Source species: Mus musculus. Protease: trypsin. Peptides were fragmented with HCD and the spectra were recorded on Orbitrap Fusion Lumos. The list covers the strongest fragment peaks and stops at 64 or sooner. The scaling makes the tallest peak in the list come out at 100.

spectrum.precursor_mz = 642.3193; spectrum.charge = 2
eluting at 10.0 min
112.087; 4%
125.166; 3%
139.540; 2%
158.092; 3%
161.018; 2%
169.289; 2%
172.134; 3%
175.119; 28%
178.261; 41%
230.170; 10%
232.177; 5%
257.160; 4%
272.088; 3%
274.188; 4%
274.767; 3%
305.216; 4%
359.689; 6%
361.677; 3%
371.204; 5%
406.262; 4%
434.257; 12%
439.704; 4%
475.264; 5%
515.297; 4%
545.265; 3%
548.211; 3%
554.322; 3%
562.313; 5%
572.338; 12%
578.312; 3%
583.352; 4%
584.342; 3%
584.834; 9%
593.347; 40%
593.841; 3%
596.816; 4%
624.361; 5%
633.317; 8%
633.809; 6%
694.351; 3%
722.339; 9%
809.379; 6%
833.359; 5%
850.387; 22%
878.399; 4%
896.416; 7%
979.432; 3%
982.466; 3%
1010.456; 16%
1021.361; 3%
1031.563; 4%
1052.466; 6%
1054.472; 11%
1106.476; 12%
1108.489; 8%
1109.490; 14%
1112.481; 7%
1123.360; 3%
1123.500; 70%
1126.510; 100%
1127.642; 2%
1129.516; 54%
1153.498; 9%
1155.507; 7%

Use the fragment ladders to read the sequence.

Neutral mass 1282.624 Da (precursor m/z 642.3193, 2+).

y ladder as read from the C-terminus, with water plus a proton (19.018) as the base:
y1 175.119: +156.101 = R
y2 274.188: +99.069 = V
y4 475.264: +201.076 = maybe N + S; order not shown
y? 850.387: +375.123 = residues left unassigned
Interval from the last y ion to the full peptide (MH+): 433.24 = E with the terminal +304.21

The b-ion series, read from the N-terminus, with a start of 1.007 (one proton):
b1 434.257: +433.250 = E with the terminal +304.21
b2 562.313: +128.056 = Q
b3 722.339: +160.026 = C(+57.02)
b4 809.379: +87.040 = S
b5 896.416: +87.037 = S
b6 1010.456: +114.040 = N
Taking water and the last b ion from MH+ leaves 255.16 = maybe R + V; order not shown

Matched peptide: [+304.2071]-EQC[+57.0215]SSNVR. Calculated mass: 1282.626 Da.

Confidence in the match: high
Annotated peaks: y1 175.119, y2 274.188, y4 475.264, y7 850.387, b1 434.257, b2 562.313, b3 722.339, b4 809.379, b5 896.416, b6 1010.456, y1-NH3 158.092, y2-NH3 257.160, y3-NH3 371.204, y5-NH3 545.265, y7-NH3 833.359, b5-H2O 878.399, a1 406.262, a3 694.351, a6 982.466, parent-H2O++ 633.317, parent-NH3++ 633.809, imm. R-NH3 112.087, intact tag 305.216